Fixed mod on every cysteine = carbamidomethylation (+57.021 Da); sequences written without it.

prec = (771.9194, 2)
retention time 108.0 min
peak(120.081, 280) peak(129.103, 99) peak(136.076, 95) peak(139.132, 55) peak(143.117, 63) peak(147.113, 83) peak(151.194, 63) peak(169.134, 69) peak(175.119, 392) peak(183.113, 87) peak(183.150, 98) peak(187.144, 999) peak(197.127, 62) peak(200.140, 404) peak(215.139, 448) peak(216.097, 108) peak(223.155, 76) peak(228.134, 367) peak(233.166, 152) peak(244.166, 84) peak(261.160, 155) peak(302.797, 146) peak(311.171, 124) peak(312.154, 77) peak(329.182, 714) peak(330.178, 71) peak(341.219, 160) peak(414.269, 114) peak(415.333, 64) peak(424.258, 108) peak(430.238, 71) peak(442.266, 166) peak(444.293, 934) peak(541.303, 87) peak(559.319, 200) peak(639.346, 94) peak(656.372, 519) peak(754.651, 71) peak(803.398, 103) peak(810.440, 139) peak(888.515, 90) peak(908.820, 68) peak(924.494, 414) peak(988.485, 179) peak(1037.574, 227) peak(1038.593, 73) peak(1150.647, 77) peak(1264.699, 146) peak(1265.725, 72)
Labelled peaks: y1+ 175.119, a2+ 187.144, b2-H2O+ 197.127, internal IN-CO 200.140, b2+ 215.139, internal IN 228.134, b3-H2O+ 311.171, b3-NH3+ 312.154, b3+ 329.182, internal INL 341.219, a4+ 414.269, b4-H2O+ 424.258, b4+ 442.266, y4+ 444.293, y5+ 559.319, y6-NH3+ 639.346, y6+ 656.372, y8-CH4SO+ 810.440, y9-CH4SO+ 924.494, y9+ 988.485, y10-CH4SO+ 1037.574, y12-CH4SO+ 1264.699
Leading candidate: TINLLNAM[+15.9949]PN[+0.9840]GVIR
Est. probability: 98%
Elemental formula: C66H115N19O21S
Mass error: +0.4 ppm
Backbone bonds with an ion: 8 of 13
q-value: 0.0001
Protein match: Cytosol non-specific dipeptidase (pepD, B4EUU6)
Position in protein: 320-333
Neutral mass: 1541.824 Da
Order taken from the database: T1-I2, N6-M8, G11-I13

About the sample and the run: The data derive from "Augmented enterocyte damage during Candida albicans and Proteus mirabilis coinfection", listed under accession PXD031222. Species in the dataset: Candida albicans and Proteus mirabilis HI4320. Sample details: strain: HI4320; medium: KBM cell culture medium; treatment: none (unconditioned medium); time: 5 h. The proteins underwent trypsin digestion. The peptides were measured on Q Exactive HF.